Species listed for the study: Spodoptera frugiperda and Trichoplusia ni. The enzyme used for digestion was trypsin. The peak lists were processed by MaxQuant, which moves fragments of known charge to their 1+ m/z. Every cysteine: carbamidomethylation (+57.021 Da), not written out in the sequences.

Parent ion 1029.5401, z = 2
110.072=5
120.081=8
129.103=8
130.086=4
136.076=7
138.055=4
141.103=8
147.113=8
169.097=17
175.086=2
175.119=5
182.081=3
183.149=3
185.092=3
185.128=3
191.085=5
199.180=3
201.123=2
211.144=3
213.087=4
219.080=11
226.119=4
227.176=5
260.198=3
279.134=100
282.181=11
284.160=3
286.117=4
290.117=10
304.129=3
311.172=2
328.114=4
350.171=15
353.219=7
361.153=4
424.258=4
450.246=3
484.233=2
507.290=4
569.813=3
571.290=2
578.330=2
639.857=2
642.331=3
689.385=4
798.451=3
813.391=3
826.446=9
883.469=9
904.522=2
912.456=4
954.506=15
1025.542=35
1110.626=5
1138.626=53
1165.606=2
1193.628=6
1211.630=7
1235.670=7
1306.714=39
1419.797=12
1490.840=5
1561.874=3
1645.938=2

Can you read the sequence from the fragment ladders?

The precursor is at m/z 1029.5401, its charge is 2+, and its neutral mass is 2057.066 Da.

We read the y series from the C-terminus, starting from water plus a proton (19.018):
y1 182.081: +163.063 = Y
y2 279.134: +97.053 = P
y3 350.171: +71.037 = A
Whole peptide (MH+) minus the last y ion: 1707.90 = residues not identified by this step

Reading the b ions from the N-terminus, with a proton (1.007) as the start:
b2 227.176: +226.169 = a gap consistent with L/I + L/I
b 689.385: +462.209 = residues not identified by this step
b 826.446: +137.061 = H
b 883.469: +57.023 = G
b 954.506: +71.037 = A
b 1025.542: +71.036 = A
b 1138.626: +113.084 = L/I
b 1235.670: +97.044 = P
b 1306.714: +71.044 = A
b 1419.797: +113.083 = L/I
b 1490.840: +71.043 = A
b 1561.874: +71.034 = A

From b 1561.874, y 350.171 and the neutral mass: 147.04 = M(+15.99)

Sequence with mass gaps: <gap 226.169><gap 462.209>HGAALPALAAM(+15.99)APY. L = Leu or Ile.

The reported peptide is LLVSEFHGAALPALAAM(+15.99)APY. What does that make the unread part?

226.169: LL, 226.168 by calculation
462.209: VSEF, 462.211 by calculation
Whole peptide: calculated 2057.066 Da, measured 2057.066.

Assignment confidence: high
Peak identities: 110.072 = imm(H) | 120.081 = imm(F) | 136.076 = imm(Y) | 141.103 = int(PA-CO) | 169.097 = int(PA) | 182.081 = y1 | 183.149 = int(LP-CO) | 185.128 = int(AL) | 191.085 = int(AM(+15.99)-CO) | 199.180 = a2 | 211.144 = int(LP) | 219.080 = int(AM(+15.99)) | 227.176 = b2 | 279.134 = y2 | 282.181 = int(ALP) | 290.117 = int(AAM(+15.99)) | 350.171 = y3 | 353.219 = int(AALP) | 361.153 = int(AAM(+15.99)A) | 424.258 = int(PALAA) | 569.813 = b11++ | 571.290 = int(PALAAM(+15.99)) | 689.385 = b6 | 798.451 = a7 | 826.446 = b7 | 883.469 = b8 | 954.506 = b9 | 1025.542 = b10 | 1110.626 = a11 | 1138.626 = b11 | 1235.670 = b12 | 1306.714 = b13 | 1419.797 = b14 | 1490.840 = b15 | 1561.874 = b16